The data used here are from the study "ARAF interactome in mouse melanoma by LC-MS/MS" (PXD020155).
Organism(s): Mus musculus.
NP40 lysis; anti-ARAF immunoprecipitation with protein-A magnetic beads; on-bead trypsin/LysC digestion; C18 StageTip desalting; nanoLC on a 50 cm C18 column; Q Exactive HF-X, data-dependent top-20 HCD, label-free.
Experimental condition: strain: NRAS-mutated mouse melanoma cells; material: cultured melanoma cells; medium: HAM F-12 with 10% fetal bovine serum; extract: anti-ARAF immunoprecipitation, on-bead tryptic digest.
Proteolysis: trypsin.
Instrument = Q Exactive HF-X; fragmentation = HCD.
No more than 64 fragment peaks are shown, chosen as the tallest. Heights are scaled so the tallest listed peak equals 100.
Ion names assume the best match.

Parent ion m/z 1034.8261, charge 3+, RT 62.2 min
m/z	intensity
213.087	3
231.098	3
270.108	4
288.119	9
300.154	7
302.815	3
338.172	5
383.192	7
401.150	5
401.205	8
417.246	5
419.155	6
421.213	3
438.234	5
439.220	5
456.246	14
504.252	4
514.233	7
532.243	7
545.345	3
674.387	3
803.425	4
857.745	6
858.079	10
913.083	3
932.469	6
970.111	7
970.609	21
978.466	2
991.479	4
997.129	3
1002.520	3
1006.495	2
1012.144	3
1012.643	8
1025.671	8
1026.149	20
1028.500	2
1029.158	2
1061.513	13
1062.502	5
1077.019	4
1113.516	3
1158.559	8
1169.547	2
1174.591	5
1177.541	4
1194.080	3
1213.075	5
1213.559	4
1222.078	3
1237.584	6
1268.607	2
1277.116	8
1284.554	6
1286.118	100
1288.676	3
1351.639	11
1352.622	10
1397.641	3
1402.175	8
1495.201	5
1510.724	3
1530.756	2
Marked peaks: 417.246 y4, 545.345 y5, 674.387 y6, 803.425 y7, 932.469 y8, 1061.513 y9, 1174.591 y10, 1530.756 y13, 1077.019 y18^2, 1158.559 y19^2, 1194.080 y20^2, 1237.584 y21^2, 1286.118 y22^2, 1351.639 y23^2, 1402.175 y24^2, 1495.201 y26^2, 997.129 y26^3, 300.154 b3, 401.205 b4, 532.243 b5, 1277.116 y22-H2O^2, 383.192 b4-H2O, 514.233 b5-H2O, 504.252 a5, 1029.158 parent-NH3^3, 213.087 int ET-H2O, 231.098 int ET, 270.108 int GET-H2O, 288.119 int GET
Call: IGETMPSAYSSRYEQDLIEEEEKAQAK (99%)
Modifications: none
Calculated mass: 3101.4499 Da
Mass error: +2.1 ppm
Intensity explained: 57%
Bonds covered: 16 of 26
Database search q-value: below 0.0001
Taxon: Mus musculus
Stretches of unproven order: G2-E3, S10-E14, Q15-L17, A24-K27